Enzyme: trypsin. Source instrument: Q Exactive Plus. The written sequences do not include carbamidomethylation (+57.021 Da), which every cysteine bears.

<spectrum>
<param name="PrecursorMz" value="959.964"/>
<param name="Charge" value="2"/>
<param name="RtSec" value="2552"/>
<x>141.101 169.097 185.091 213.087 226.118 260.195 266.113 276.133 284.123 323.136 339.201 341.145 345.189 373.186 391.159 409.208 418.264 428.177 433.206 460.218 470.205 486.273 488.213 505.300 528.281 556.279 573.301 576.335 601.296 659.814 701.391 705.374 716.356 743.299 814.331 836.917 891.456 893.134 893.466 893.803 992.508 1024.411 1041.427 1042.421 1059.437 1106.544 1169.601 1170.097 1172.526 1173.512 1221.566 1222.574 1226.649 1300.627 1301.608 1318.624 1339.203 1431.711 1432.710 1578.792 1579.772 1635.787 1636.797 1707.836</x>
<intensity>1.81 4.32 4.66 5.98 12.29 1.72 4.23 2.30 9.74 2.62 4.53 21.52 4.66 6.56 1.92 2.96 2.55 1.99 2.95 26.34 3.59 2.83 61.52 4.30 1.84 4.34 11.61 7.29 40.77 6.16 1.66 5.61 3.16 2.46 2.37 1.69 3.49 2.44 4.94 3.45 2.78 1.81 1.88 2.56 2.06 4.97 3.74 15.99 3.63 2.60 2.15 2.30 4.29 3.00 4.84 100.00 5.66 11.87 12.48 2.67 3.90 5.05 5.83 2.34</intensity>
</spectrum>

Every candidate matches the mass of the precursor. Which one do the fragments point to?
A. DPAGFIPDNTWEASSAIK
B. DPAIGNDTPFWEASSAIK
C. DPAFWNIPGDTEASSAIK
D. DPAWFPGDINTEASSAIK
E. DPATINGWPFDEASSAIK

Selected: A, DPAGFIPDNTWEASSAIK.

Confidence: high
Ion assignments: y2 (260.195), y4 (418.264), y5 (505.300), y6 (576.335), y7 (705.374), y8 (891.456), y9 (992.508), y10 (1106.544), y11 (1221.566), y12 (1318.624), y12^2 (659.814), y13 (1431.711), y13^2 (716.356), y14 (1578.792), y15 (1635.787), b2 (213.087), b3 (284.123), b4 (341.145), b5 (488.213), b6 (601.296), y12-H2O (1300.627), y12-NH3 (1301.608), b3-H2O (266.113), b4-H2O (323.136), b5-H2O (470.205), a2 (185.091), a5 (460.218), a6 (573.301), int PA-CO (141.101), int PA (169.097), int PAG (226.118), int AGF (276.133), int PAGF (373.186), int PDNT (428.177), int PAGFI (486.273), int PDNTWE (743.299), y11 isotope (1222.574), y13 isotope (1432.710), y15 isotope (1636.797)